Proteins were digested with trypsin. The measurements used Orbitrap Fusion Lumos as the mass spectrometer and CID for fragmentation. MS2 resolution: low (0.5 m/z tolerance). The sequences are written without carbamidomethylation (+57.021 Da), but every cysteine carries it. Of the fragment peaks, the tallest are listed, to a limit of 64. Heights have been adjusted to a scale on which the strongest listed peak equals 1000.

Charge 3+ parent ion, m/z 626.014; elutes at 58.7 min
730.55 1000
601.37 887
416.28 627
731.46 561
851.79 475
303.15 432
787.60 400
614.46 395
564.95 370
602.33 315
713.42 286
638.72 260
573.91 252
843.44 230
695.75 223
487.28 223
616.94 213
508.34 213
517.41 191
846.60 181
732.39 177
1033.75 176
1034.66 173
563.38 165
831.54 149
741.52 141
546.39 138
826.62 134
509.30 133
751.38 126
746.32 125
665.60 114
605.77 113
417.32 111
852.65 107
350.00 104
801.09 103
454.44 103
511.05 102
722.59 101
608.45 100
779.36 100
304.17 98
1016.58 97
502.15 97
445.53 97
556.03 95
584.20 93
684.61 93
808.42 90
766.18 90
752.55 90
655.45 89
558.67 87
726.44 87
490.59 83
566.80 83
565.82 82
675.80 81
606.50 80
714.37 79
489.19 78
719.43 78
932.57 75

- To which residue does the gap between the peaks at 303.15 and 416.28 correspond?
  For a gap of 113.13, the match is leucine or isoleucine (L/I), with residue mass 113.08.

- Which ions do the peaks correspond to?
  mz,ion
303.15,y2+ +QR
416.28,y3+ +L
487.28,y4+ +A
601.37,y5+ +N
730.55,y6+ +E
843.44,y7+ +L
846.60,y15++
831.54,b8+
932.57,b9+ +T
517.41,b10++ +T
573.91,b11++ +L
787.60,b15++
851.79,b16++ +Q
713.42,y6-NH3+
508.34,b10-H2O++ or y13+++
564.95,y15+++ or b11-H2O++
417.32,y3+ iso1
602.33,y5+ iso1
714.37,y6-NH3+ iso1
731.46,y6+ iso1

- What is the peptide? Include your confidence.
  ALGIHPEITTLENALQR, 0.99

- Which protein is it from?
  Amine oxidase (H641_05123, U1FBD3), residues 170 to 186.

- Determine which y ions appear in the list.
  y2, y3, y4, y5, y6, y7 and y15.

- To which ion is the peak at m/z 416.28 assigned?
  At m/z 416.28: y3+, corresponding to the last 3 residues (LQR), charge 1+.